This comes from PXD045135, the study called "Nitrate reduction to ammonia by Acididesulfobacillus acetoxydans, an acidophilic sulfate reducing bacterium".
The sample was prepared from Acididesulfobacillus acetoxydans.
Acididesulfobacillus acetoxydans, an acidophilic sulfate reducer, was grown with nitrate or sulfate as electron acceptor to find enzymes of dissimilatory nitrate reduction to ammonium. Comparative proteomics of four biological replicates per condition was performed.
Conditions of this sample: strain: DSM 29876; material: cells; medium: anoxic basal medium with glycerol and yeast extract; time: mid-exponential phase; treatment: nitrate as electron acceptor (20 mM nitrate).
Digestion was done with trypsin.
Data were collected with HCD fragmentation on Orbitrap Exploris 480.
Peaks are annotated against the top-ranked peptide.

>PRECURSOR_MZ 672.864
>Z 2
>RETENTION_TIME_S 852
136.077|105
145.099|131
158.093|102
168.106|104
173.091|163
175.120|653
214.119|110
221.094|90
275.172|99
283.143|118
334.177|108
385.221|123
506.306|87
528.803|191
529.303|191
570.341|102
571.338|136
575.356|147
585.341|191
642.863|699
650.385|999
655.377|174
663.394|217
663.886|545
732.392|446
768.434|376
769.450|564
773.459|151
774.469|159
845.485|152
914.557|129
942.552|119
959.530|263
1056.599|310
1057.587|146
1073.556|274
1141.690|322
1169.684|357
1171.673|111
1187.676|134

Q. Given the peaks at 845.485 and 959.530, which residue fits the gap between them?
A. The residue matching the gap of 114.045 is asparagine (N), residue mass 114.043.

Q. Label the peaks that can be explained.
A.
- 275.172: y2 +QK
- 732.392: y7
- 845.485: y8 +L
- 959.530: y9 +N
- 1073.556: y10 +N
- 173.091: b2 +TA
- 145.099: a2

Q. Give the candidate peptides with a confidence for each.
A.
1. TAVNNLSAEGIQK 0.99

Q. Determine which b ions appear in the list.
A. b2.

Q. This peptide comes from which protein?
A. UDP-N-acetylglucosamine 2-epimerase (Non-hydrolysing) (DEACI_0260, A0A8S0WKV1), residues 130 to 142.

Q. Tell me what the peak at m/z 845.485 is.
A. The identity of the m/z 845.485 peak is y8: the last 8 residues (LSAEGIQK), charge 1+.